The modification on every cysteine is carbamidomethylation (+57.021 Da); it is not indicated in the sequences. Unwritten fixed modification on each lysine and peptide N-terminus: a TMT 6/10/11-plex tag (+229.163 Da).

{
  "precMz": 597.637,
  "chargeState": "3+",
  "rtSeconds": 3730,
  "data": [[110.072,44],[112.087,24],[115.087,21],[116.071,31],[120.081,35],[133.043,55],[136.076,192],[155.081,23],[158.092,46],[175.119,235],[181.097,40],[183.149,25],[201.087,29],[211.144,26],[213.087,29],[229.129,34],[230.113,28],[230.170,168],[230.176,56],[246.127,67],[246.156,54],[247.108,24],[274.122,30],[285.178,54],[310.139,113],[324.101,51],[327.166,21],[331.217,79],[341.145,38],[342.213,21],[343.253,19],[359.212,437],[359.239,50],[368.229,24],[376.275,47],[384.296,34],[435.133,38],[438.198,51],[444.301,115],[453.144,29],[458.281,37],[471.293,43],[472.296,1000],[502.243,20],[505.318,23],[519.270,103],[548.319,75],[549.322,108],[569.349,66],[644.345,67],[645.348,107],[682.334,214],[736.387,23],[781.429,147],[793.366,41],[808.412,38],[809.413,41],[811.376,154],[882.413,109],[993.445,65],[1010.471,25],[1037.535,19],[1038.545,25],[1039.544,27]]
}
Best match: ELPPDQAEYCIAR [very high]
Share of listed intensity explained: 78%
Bonds covered: 11 of 12
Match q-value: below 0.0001
Order taken from the database: P4-D5
Fragment matches:
112.087 R-NH3 immonium
133.043 C(cam) immonium
136.076 Y immonium
158.092 y1-NH3
175.119 y1
183.149 internal-LP-CO
201.087 internal-AE
211.144 internal-LP
213.087 internal-PD
229.129 y2-NH3
230.170 cleaved tag
246.127 internal-CI-CO
246.156 y2
274.122 internal-CI
310.139 internal-PPD
324.101 internal-YC
331.217 a1
341.145 internal-PDQ
342.213 y3-NH3
359.212 b1
359.239 y3
435.133 internal-EYC-H2O
438.198 internal-PPDQ
444.301 a2
453.144 internal-EYC
472.296 b2
502.243 y4-NH3
519.270 y4
569.349 b3
682.334 y5
781.429 b5
793.366 y6-H2O
811.376 y6
882.413 y7
993.445 y8-NH3
1010.471 y8

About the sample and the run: The analysed material came from Homo sapiens. The sample: run type: fraction series; material: cells; fraction: 2. Digestion of the proteins employed trypsin. Acquisition: HCD on Q Exactive HF.